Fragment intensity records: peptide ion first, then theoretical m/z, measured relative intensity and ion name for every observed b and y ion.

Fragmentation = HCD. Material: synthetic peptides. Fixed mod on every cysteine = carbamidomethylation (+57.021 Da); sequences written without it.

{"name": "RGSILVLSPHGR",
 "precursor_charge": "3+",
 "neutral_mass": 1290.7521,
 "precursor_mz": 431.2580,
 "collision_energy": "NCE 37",
 "mzs": [175.119,185.103,214.130,232.140,233.630,277.146,301.162,369.199,414.246,466.252,527.330,553.284,626.398,666.368,739.482,765.437,826.515],
 "intensities": [17,16,2,18,18,4,8,24,59,68,100,53,61,39,7,9,2],
 "ion": ["y1","y3^2","b2","y2","y4^2","y5^2","b3","y3","b4","y4","b5","y5","b6","y6","b7","y7","b8"]}

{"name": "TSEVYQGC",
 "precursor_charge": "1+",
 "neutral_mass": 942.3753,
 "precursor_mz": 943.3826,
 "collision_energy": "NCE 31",
 "mzs": [179.048,189.087,236.070,318.130,364.129,417.198,527.192,580.261],
 "intensities": [38,17,37,100,36,62,28,18],
 "ion": ["y1","b2","y2","b3","y3","b4","y4","b5"]}

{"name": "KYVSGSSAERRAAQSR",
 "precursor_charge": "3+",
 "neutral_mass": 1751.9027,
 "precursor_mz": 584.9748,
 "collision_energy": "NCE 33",
 "mzs": [175.119,292.166,344.696,391.234,422.747,461.247,478.266,532.284,533.270,566.302,609.819,611.320,638.329,681.845,682.357,731.379,789.903,812.911,909.431],
 "intensities": [8,11,5,10,37,2,2,6,3,3,3,2,19,73,44,100,3,79,5],
 "ion": ["y1","b2","y6^2","b3","y7^2","y4","b4","y5","b10^2","y10^2","y11^2","b11^2","y12^2","y13^2","b13^2","y14^2","b15^2","y15^2","b9"]}

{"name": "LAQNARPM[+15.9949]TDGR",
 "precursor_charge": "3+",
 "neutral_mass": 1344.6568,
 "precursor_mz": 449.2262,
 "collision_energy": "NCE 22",
 "mzs": [185.128,232.140,313.187,327.688,346.655,424.706,460.224,517.246,581.275,616.794,692.303],
 "intensities": [18,6,4,2,4,6,11,42,100,53,3],
 "ion": ["b2","y2","b3","b6^2","y6^2","y7^2","y8^2","y9^2","y10^2","y11^2","y6"]}